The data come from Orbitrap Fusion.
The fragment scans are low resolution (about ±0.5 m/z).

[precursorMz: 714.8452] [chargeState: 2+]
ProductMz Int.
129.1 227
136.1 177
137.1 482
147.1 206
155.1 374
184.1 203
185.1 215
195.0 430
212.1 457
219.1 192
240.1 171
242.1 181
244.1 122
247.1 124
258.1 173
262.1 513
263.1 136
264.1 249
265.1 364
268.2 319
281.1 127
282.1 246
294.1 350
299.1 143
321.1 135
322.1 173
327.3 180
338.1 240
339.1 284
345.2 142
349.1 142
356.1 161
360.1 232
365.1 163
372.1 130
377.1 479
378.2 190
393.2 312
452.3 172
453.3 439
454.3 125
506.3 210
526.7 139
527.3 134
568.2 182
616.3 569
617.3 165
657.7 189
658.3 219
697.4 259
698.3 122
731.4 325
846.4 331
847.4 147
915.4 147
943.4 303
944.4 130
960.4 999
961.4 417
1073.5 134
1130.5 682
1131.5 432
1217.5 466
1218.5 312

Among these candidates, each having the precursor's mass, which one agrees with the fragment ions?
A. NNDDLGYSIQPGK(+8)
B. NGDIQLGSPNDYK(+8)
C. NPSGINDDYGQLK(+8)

Answer: C

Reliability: 0.99
Identified fragments:
136.1,Y immonium
137.1,y1-H2O
155.1,y1
184.1,a2
195.0,b2-NH3
212.1,b2
268.2,y2
281.1,b3-H2O
282.1,b3-NH3
299.1,b3
338.1,b4-H2O
339.1,b4-NH3
356.1,b4
452.3,b5-NH3
453.3,y4
454.3,y4 13C
616.3,y5
617.3,y5 13C
731.4,y6
846.4,y7
847.4,y7 13C
960.4,y8
961.4,y8 13C
1073.5,y9
1130.5,y10
1131.5,y10 13C
1217.5,y11
1218.5,y11 13C